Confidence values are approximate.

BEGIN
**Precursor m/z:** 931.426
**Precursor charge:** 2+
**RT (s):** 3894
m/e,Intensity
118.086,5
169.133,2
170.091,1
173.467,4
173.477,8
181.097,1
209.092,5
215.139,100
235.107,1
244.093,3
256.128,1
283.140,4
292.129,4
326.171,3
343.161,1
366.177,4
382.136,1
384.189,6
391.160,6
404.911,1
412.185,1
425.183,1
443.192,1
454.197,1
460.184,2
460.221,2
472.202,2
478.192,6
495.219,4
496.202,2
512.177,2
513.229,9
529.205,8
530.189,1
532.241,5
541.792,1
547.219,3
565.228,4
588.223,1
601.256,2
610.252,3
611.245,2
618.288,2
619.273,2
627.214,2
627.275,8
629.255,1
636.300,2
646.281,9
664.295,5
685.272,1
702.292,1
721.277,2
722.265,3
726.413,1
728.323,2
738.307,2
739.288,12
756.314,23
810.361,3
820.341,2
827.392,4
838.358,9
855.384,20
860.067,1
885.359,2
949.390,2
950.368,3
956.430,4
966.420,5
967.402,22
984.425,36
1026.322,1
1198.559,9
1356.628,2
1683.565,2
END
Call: SFGADSVPANTENEVEPV
ID confidence: probable, 90%
PTMs: none
Chemical formula: C79H120N20O32
Intensity explained: 45%
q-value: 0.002
Species: Homo sapiens
Observed mass: 1860.837 Da
Stretches of unproven order: S1-F2, A4-D5, P8-E16
Ion assignments: y1 118.086, y2 215.139, y11 1198.559, b2 235.107, b3 292.129, b5 478.192, b6 565.228, b7 664.295, y3-H2O 326.171, b5-H2O 460.184, b6-H2O 547.219, b7-H2O 646.281, a7 636.300, internal GAD 244.093, internal PAN 283.140, internal NEV 343.161, internal PANT 384.189, internal FGAD 391.160, internal ENEV 472.202, internal PANTE 513.229, internal PANTEN 627.275

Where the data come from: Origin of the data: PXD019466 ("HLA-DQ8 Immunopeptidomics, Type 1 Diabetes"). This sample is of Homo sapiens origin. Peptides presented by HLA-DQ8 were immunopurified from one EBV-transformed B lymphoblastoid cell line to identify linear, spliced and modified peptides. The design is a single sample split into HPLC fractions, with no comparison between conditions. Sample details: material: B lymphoblastoid cells (EBV-transformed), HLA-DQ8 immunopurified peptides; extract: anti-HLA-DQ immunoaffinity, acid elution. Enzyme field: none; sample not digested. Instrument for these spectra: Orbitrap Fusion.